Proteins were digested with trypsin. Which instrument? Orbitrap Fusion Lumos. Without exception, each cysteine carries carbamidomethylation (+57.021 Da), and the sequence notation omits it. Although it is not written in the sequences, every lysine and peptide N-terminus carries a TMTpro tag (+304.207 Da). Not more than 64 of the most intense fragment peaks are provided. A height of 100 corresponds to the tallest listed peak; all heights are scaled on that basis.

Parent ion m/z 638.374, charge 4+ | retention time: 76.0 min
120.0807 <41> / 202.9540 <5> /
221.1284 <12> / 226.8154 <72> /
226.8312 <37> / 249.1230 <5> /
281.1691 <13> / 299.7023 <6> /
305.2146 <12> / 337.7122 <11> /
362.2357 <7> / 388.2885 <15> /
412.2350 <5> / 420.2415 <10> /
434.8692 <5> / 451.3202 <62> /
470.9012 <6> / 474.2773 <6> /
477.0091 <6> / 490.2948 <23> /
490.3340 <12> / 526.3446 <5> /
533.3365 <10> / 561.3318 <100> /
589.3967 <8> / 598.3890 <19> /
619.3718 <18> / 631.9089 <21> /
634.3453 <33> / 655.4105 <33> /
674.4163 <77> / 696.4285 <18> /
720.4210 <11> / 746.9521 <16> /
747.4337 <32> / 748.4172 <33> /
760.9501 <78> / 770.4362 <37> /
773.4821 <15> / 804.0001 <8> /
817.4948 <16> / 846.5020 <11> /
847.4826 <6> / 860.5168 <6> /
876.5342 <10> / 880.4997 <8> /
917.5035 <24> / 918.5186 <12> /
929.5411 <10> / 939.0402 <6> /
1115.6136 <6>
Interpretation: GQALVGKEEIFN[+0.9840]GFK, secure
PTMs: deamidation on N12 | Monoisotopic mass: 2549.4675 Da | Explained intensity: 64% | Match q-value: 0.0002 | Organism: Bdellovibrio bacteriovorus | Precursor neutral mass: 2549.467 Da | Stretches of unproven order: G6-K7
Ion assignments:
120.0807 <41> immonium F / 202.9540 <5> ? /
221.1284 <12> ? / 226.8154 <72> ? /
226.8312 <37> ? / 249.1230 <5> ? /
281.1691 <13> ? / 299.7023 <6> ? /
305.2146 <12> tag ion / 337.7122 <11> ? /
362.2357 <7> b1 / 388.2885 <15> ? /
412.2350 <5> ? / 420.2415 <10> ? /
434.8692 <5> ? / 451.3202 <62> y1 /
470.9012 <6> ? / 474.2773 <6> ? /
477.0091 <6> ? / 490.2948 <23> b2 /
490.3340 <12> int GK / 526.3446 <5> ? /
533.3365 <10> a3 / 561.3318 <100> b3 /
589.3967 <8> int VGK / 598.3890 <19> y2 /
619.3718 <18> int GKE / 631.9089 <21> b7^2 /
634.3453 <33> ? / 655.4105 <33> y3 /
674.4163 <77> b4 / 696.4285 <18> b8^2 /
720.4210 <11> ? / 746.9521 <16> ? /
747.4337 <32> ? / 748.4172 <33> int GKEE /
760.9501 <78> b9^2 / 770.4362 <37> y4 /
773.4821 <15> b5 / 804.0001 <8> ? /
817.4948 <16> b10^2 / 846.5020 <11> ? /
847.4826 <6> ? / 860.5168 <6> ? /
876.5342 <10> ? / 880.4997 <8> y10-H2O^2 /
917.5035 <24> y5 / 918.5186 <12> ? /
929.5411 <10> ? / 939.0402 <6> y11^2 /
1115.6136 <6> ?